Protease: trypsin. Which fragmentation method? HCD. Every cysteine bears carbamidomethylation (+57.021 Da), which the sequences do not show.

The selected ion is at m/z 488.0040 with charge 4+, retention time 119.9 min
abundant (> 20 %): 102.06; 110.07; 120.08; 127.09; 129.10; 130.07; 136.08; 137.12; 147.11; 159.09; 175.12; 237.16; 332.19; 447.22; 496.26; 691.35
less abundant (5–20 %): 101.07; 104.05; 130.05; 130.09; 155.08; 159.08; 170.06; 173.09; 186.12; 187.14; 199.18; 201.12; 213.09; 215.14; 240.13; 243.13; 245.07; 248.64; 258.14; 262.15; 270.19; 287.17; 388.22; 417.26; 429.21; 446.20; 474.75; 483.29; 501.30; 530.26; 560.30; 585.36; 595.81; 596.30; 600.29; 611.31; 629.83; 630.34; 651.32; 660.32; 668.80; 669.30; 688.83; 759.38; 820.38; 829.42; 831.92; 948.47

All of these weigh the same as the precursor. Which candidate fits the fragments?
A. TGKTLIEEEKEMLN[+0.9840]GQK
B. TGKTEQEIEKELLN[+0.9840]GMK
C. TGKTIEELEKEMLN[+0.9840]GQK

The answer is C.

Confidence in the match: confident, 99%
Peak assignments:
ion	m/z
Q immonium	101.07
E immonium	102.06
M immonium	104.05
y1-H2O+	129.10
y1-NH3+	130.09
y1+	147.11
b2+	159.08
y2-NH3+	258.14
b3+	287.17
y3+	332.19
b4+	388.22
y4-H2O+	429.21
y4+	447.22
y8++	474.75
b5-H2O+	483.29
b5+	501.30
y9-H2O++	530.26
y5+	560.30
y10++	595.81
b11++	629.83
b6+	630.34
y11-H2O++	651.32
y11++	660.32
y6+	691.35
b7+	759.38
y7+	820.38
b15-NH3++	829.42
y14++	831.92
y8+	948.47